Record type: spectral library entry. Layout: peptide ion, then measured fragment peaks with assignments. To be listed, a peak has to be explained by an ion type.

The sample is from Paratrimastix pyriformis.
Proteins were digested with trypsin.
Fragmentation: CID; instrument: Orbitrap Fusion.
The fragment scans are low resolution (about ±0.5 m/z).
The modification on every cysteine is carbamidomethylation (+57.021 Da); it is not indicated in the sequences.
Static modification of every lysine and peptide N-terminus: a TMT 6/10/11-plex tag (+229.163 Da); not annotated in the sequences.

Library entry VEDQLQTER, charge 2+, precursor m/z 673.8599
329.28	11	b1
405.28	3	y3
458.27	13	b2
533.39	5	y4
573.28	100	b3
574.26	6	b3 isotope
665.01	33	prec-H2O^2+
701.32	16	b4
756.34	7	y6-H2O
757.39	12	y6-NH3
774.39	89	y6
775.48	6	y6 isotope
814.45	24	b5
889.51	18	y7
942.67	23	b6
1018.46	23	y8
1043.50	5	b7
1154.69	5	b8-H2O
1172.66	22	b8
Certainty: very high, 99%

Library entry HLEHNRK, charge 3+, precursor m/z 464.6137
367.25	9	b1
376.29	15	y1
377.25	4	y1 isotope
392.48	100	y4^2+
430.77	4	b5^2+
458.98	74	prec-H2O^3+
480.32	6	b2
513.49	19	y6^2+
609.36	57	b3
610.54	24	b3 isotope
Certainty: very high, 99%

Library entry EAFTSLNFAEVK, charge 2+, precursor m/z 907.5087
359.21	55	b1
376.30	53	y1
430.32	38	b2
475.29	83	y2
577.30	39	b3
604.29	39	y3
675.35	52	y4
678.40	47	b4
765.36	63	b5
822.46	59	y5
878.54	88	b6
898.42	57	prec-H2O^2+
936.50	100	y6
992.55	64	b7
1049.65	44	y7
1136.72	64	y8
1139.67	42	b8
1210.80	69	b9
1237.85	62	y9
1339.77	85	b10
1384.82	43	y10
1438.77	79	b11
1455.82	71	y11
Certainty: very high, 99%

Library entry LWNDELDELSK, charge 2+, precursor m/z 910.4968
315.27	7	a1
343.24	22	b1
376.28	17	y1
463.25	28	y2
529.24	13	b2
576.19	34	y3
643.15	9	b3
705.38	83	y4
758.36	100	b4
820.42	21	y5
887.52	36	b5
901.29	25	prec-H2O^2+
933.67	23	y6
1000.53	16	b6
1044.60	16	y7-H2O
1062.77	94	y7
1115.61	87	b7
1159.71	8	y8-H2O
1177.58	14	y8
1244.75	36	b8
1274.60	8	y9-NH3
1291.84	30	y9
1357.78	15	b9
1444.70	10	b10
1477.82	44	y10
1478.65	8	y10 isotope
Certainty: very high, 99%